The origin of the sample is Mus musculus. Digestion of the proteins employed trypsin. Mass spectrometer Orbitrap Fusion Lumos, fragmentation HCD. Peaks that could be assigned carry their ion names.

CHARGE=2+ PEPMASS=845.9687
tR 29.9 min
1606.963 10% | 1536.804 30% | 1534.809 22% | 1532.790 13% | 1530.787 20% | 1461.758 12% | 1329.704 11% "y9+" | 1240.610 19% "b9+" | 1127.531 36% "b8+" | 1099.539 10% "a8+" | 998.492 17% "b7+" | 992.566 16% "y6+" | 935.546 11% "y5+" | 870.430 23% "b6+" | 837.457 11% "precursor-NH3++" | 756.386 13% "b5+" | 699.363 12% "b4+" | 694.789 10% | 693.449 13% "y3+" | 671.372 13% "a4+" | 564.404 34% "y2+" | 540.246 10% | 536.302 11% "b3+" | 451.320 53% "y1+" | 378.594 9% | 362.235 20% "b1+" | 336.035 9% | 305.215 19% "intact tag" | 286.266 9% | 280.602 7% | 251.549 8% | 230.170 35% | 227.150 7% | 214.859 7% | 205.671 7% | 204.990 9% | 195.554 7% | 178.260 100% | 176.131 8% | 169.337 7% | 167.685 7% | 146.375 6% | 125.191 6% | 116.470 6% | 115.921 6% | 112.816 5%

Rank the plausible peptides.
(tmtpro)-GSSYGNQELK(tmtpro), 99%

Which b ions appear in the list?
b1, b3, b4, b5, b6, b7, b8 and b9.

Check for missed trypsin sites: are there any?
Missed cleavages: none.